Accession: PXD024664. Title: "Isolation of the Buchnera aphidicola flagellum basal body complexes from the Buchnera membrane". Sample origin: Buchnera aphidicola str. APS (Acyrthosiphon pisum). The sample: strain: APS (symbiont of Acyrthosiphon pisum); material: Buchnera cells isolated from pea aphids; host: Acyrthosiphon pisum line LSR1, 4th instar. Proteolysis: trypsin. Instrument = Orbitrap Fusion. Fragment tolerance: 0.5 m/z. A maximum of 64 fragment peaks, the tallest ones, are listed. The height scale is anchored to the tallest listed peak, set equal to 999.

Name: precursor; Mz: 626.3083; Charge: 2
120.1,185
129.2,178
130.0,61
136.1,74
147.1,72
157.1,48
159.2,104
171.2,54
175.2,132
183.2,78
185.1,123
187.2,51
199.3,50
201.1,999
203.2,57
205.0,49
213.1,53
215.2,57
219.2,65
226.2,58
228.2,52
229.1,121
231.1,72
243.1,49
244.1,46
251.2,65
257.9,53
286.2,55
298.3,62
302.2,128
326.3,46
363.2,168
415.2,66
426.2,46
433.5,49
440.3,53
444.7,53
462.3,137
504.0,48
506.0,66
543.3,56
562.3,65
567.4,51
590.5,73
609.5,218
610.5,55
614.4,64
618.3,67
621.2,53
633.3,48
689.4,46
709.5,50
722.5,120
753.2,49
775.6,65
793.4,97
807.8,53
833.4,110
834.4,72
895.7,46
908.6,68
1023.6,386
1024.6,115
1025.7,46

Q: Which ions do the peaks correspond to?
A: [(120.1, "Imm-F"), (129.2, "y1-H2O"), (147.1, "y1"), (201.1, "a2"), (229.1, "b2"), (326.3, "b3-H2O"), (363.2, "y3"), (462.3, "y4"), (609.5, "y5"), (610.5, "y5 13C"), (722.5, "y6"), (793.4, "y7"), (908.6, "y8"), (1023.6, "y9"), (1024.6, "y9 13C")]

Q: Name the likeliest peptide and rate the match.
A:
- DIDDALFVSEK	near certain, 99%